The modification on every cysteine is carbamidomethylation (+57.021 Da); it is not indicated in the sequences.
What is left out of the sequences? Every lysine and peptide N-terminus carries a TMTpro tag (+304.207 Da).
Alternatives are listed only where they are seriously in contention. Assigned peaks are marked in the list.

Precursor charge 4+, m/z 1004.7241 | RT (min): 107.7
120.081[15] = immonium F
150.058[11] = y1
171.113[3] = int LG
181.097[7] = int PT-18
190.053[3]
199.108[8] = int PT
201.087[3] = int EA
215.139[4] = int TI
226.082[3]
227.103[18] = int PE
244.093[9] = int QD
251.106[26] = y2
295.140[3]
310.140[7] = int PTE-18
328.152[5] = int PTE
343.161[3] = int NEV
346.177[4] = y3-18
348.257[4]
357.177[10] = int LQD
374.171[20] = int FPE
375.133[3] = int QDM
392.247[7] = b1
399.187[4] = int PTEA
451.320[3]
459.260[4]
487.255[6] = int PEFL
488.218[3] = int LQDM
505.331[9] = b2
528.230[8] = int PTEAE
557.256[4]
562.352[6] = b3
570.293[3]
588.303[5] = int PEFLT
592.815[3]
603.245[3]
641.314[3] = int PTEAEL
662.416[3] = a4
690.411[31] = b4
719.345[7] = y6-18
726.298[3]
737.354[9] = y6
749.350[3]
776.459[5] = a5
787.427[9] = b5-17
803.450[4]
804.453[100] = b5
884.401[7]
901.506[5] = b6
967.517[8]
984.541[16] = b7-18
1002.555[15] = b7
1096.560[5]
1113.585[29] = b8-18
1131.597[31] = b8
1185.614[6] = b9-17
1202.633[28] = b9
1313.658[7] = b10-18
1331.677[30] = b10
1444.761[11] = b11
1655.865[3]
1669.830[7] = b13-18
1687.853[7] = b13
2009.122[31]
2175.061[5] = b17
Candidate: SLGQNPTEAELQDMINEVDADGNGTIDFPEFLTM
Confidence: fairly confident
Alternative assignments: none
PTMs: only the fixed ones
Calculated monoisotopic mass: 4014.8675 Da
Cleavages seen: 16 of 33
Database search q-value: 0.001
Measured neutral mass: 4014.867 Da
Termini: one end was not made by the enzyme

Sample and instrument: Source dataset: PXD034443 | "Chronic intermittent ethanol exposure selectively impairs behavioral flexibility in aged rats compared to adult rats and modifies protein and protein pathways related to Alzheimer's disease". Sampled organism(s): Rattus norvegicus. The proteins had been digested by trypsin. The mass spectrometer used for acquisition was Q Exactive HF.